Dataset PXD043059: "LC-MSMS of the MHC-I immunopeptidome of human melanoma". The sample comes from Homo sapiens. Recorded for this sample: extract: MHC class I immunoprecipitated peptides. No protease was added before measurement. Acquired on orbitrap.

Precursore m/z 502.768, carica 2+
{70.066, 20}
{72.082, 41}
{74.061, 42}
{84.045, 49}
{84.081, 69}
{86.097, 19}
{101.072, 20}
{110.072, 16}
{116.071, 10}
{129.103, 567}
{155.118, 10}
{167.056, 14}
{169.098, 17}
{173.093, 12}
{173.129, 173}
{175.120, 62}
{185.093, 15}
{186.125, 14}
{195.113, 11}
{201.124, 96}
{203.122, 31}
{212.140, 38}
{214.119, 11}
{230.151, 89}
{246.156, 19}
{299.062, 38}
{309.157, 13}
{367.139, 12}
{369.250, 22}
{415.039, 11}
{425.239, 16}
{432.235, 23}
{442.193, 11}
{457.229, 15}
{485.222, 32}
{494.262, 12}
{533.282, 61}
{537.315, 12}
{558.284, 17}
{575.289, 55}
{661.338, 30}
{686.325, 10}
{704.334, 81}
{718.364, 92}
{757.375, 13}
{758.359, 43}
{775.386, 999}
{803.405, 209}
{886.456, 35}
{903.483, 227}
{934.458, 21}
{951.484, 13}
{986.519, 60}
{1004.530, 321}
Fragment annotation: 175.120 y1 +R, 246.156 y2 +A, 432.235 y3 +W, 533.282 y4 +T, 661.338 y5 +Q, 718.364 y6 +G, 775.386 y7 +G, 903.483 y8 +K, 230.151 b2 +TK, 757.375 y7-H2O, 758.359 y7-NH3, 886.456 y8-NH3, 212.140 b2-H2O, 74.061 a1, 1004.530 p, 186.125 internal KG, 84.045 imm. Q-NH3, 84.081 imm. K-NH3, 101.072 imm. Q
Assignment: TKGGQTWAR
Match probability: 99%
Modifications: none
Molecular formula: C43H69N15O13
Matched intensity: 57%
Precursor neutral mass: 1003.521 Da